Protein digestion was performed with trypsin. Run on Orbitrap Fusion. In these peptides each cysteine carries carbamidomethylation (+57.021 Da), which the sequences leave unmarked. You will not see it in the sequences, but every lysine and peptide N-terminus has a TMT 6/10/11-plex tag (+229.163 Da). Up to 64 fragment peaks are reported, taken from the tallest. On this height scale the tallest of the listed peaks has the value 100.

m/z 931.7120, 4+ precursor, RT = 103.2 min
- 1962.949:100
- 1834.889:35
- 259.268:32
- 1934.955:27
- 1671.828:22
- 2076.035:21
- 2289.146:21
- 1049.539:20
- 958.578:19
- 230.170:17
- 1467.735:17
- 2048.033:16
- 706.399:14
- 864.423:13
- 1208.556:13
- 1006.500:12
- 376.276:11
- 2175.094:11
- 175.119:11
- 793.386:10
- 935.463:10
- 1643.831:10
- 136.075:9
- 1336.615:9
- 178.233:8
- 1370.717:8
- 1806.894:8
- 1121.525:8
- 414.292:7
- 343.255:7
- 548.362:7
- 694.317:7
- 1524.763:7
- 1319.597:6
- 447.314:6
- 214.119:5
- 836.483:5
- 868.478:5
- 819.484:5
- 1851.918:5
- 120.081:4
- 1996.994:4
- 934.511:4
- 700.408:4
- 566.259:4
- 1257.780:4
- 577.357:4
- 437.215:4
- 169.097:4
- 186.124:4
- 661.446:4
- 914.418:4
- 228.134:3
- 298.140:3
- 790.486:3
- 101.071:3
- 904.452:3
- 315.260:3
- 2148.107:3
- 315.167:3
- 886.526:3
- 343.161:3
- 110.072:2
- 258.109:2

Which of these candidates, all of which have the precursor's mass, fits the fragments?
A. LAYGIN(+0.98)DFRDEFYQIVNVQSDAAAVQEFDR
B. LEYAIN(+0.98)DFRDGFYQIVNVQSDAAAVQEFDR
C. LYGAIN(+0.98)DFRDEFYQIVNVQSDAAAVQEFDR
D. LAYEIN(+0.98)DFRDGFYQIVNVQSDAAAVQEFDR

Answer: D
Matched b and y ions stand at 21 for A, 24 for B, 19 for C and 26 for D.

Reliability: near certain, 99%
Explained peaks: Q immonium = 101.07, F immonium = 120.08, Y immonium = 136.08, y(1) = 175.12, internal VN-CO = 186.12, internal VN = 214.12, internal VQ = 228.13, whole tag = 230.17, internal QE = 258.11, internal VQS = 315.17, a(1) = 315.26, b(1) = 343.26, b(2) = 414.29, y(3) = 437.22, y(4) = 566.26, b(3) = 577.36, y(5) = 694.32, b(4) = 706.40, y(6) = 793.39, b(5) = 819.48, y(7) = 864.42, b(6) = 934.51, y(8) = 935.46, y(9) = 1006.50, b(7) = 1049.54, y(10) = 1121.53, y(11) = 1208.56, y(12)-NH3 = 1319.60, y(12) = 1336.62, b(10) = 1467.74, b(11) = 1524.76, a(12) = 1643.83, b(12) = 1671.83, a(13) = 1806.89, b(13) = 1834.89, a(14) = 1934.96, b(14) = 1962.95, a(15) = 2048.03, b(15) = 2076.04, b(16) = 2175.09, b(17) = 2289.15